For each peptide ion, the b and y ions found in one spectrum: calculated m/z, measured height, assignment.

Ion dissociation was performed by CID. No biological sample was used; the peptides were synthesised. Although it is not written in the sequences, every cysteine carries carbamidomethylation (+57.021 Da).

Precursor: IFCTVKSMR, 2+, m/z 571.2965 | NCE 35
175.119	5	y1+
261.160	13	b2+
306.159	5	y2+
310.681	1	y5++
361.205	3	y6++
375.204	2	b6++
393.191	34	y3+
418.720	2	b7++
421.190	13	b3+
441.220	100	y7++
484.241	3	b8++
514.754	92	y8++
521.286	42	y4+
522.238	16	b4+
620.355	22	y5+
621.307	12	b5+
721.403	48	y6+
749.401	2	b6+
836.433	3	b7+
881.433	79	y7+
967.474	6	b8+
1028.502	5	y8+

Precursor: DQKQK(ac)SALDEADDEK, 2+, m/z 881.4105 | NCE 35
276.155	9	y2+
372.188	3	b3+
391.182	11	y3+
414.714	1	b7++
467.704	1	y8++
500.246	11	b4+
503.222	7	y9++
506.209	6	y4+
528.770	2	b9++
577.246	14	y5+
593.291	1	b10++
670.352	15	b5+
686.323	2	b12++
695.820	2	y12++
706.289	46	y6+
743.836	1	b13++
757.384	6	b6+
759.868	43	y13++
808.358	7	b14++
821.316	29	y7+
823.897	100	y14++
828.421	7	b7+
934.400	19	y8+
941.505	14	b8+
1005.437	23	y9+
1056.532	30	b9+
1092.469	60	y10+
1185.575	7	b10+
1256.612	7	b11+
1262.575	45	y11+
1371.639	22	b12+
1390.633	13	y12+
1486.666	39	b13+
1518.728	4	y13+
1615.708	5	b14+

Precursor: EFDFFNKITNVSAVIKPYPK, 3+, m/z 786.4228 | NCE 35
244.166	9	y2+
277.118	3	b2+
316.692	1	y5++
373.234	3	y6++
392.145	4	b3+
407.229	2	y3+
422.768	11	y7++
458.287	12	y8++
501.803	35	y9++
504.282	42	y4+
521.256	15	b8++
539.214	7	b4+
551.337	10	y10++
571.779	3	b9++
608.358	9	y11++
628.801	6	b10++
632.377	47	y5+
658.882	20	y12++
678.335	21	b11++
686.282	8	b5+
715.424	26	y13++
721.851	5	b12++
745.461	89	y6+
757.370	15	b13++
779.472	8	y14++
800.325	7	b6+
806.904	7	b14++
836.493	19	y15++
844.529	59	y7+
863.446	5	b15++
910.027	63	y16++
915.566	53	y8+
927.493	7	b16++
928.420	11	b7+
976.020	4	b17++
983.562	28	y17++
1002.598	100	y9+
1041.504	66	b8+
1057.552	7	b18++
1101.667	9	y10+
1106.078	5	b19++
1142.552	7	b9+
1215.710	7	y11+
1256.595	9	b10+
1316.757	4	y12+
1355.663	8	b11+
1429.841	2	y13+
1442.695	2	b12+
1513.732	3	b13+
1612.801	2	b14+
1725.885	3	b15+

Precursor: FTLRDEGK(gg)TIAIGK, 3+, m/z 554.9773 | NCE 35
204.134	23	y2+
249.123	20	b2+
259.658	1	b4++
301.697	1	y6++
317.218	19	y3+
381.693	2	b6++
388.255	41	y4+
410.203	1	b7++
422.766	18	y7++
451.277	24	y8++
501.340	35	y5+
515.798	22	y9++
518.309	11	b4+
531.272	63	b8++
573.312	21	y10++
581.796	25	b9++
602.387	98	y6+
633.336	48	b5+
638.338	26	b10++
651.362	21	y11++
673.857	28	b11++
707.904	100	y12++
730.399	33	b12++
758.428	36	y13++
758.910	49	b13++
762.378	28	b6+
819.400	13	b7+
844.525	3	y7+
901.547	3	y8+
1061.537	3	b8+

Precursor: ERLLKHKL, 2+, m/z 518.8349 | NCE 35
260.197	13	y2+
286.151	2	b2+
389.240	7	b6++
397.256	17	y3+
453.288	100	b7++
454.314	18	y7++
512.319	4	b4+
640.414	33	b5+
751.519	2	y6+
777.473	15	b6+

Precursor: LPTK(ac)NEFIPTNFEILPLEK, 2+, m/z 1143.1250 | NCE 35
482.297	1	b4+
486.292	20	y4+
596.340	2	b5+
599.376	7	y5+
707.403	1	y12++
712.460	3	y6+
725.383	5	b6+
787.398	2	b13++
841.503	2	y7+
843.940	2	b14++
872.451	9	b7+
985.535	26	b8+
987.533	2	y16++
988.571	3	y8+
1086.583	4	y18++
1102.614	2	y9+
1203.662	1	y10+
1297.679	1	b11+
1300.715	100	y11+
1413.799	13	y12+
1560.867	9	y13+
1573.790	2	b13+
1686.874	4	b14+
1689.910	3	y14+
1799.958	7	b15+
1803.953	4	y15+

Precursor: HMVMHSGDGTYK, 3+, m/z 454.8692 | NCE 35
147.113	9	y1+
155.592	2	y2++
234.626	1	y4++
269.107	37	b2+
292.140	5	y5++
310.176	9	y2+
318.641	84	b5++
320.650	3	y6++
362.157	52	b6++
364.167	7	y7++
368.175	24	b3+
390.668	11	b7++
411.224	9	y3+
432.696	40	y8++
468.245	23	y4+
476.692	7	b9++
498.216	11	y9++
499.216	82	b4+
527.216	26	b10++
547.750	45	y10++
583.272	11	y5+
608.747	22	b11++
613.271	87	y11++
636.274	7	b5+
640.294	46	y6+
727.326	100	y7+
864.385	7	y8+
995.425	2	y9+
1053.424	1	b10+

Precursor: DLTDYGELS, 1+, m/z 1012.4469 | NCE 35
568.261	3	y5+
608.256	8	b5+
665.278	3	b6+
683.288	2	y6+
784.336	3	y7+
794.320	38	b7+
907.404	100	b8+

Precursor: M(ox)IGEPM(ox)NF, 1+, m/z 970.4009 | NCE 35
427.165	2	y3+
447.191	1	b4+
524.217	100	y4+
653.260	1	y5+
691.279	6	b6+
710.281	7	y6+
805.322	12	b7+
823.365	1	y7+

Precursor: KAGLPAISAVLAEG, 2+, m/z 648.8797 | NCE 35
205.082	2	y2+
276.119	3	y3+
326.213	2	b7++
369.729	3	b8++
370.245	17	b4+
389.203	8	y4+
454.782	3	b10++
467.298	2	b5+
488.271	3	y5+
511.324	10	b11++
538.335	8	b6+
546.842	17	b12++
559.309	8	y6+
611.364	100	b13++
738.451	5	b8+
759.425	4	y8+
809.488	4	b9+
830.462	3	y9+
908.556	18	b10+
927.515	8	y10+
1021.640	15	b11+
1040.599	2	y11+
1092.678	19	b12+